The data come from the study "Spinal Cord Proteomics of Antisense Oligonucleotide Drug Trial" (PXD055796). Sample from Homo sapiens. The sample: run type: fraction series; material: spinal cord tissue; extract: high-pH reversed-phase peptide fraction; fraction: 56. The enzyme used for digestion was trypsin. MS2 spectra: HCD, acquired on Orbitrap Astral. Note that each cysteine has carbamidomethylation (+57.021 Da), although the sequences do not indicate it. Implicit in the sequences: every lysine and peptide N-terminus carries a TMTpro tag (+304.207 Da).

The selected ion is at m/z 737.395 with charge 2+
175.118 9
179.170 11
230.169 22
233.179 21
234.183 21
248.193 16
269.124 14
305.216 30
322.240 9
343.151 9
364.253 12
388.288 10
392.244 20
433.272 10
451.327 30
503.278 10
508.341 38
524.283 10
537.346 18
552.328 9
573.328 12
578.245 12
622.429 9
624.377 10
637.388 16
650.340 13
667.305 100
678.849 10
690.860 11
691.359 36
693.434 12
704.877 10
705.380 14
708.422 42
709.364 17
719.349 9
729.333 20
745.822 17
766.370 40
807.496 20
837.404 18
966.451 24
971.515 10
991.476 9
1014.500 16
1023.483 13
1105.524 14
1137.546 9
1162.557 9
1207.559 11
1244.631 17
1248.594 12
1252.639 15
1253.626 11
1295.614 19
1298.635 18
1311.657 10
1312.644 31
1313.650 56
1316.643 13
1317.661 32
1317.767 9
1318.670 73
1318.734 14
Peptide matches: {"SCDVAEGK": 0.99}
Mods: only the fixed ones
Molecular formula: C49[13C]14H106N12[15N]4O21S
Calculated monoisotopic mass: 1472.7790 Da
Explained intensity: 34%
Specificity: one end was not made by the enzyme
Assigned peaks: 305.22 [whole tag]; 364.25 [a1]; 392.24 [b1]; 451.33 [y1]; 508.34 [y2]; 524.28 [a2]; 637.39 [y3]; 667.31 [b3]; 708.42 [y4]; 766.37 [b4]; 807.50 [y5]; 837.40 [b5]; 966.45 [b6]; 1023.48 [b7]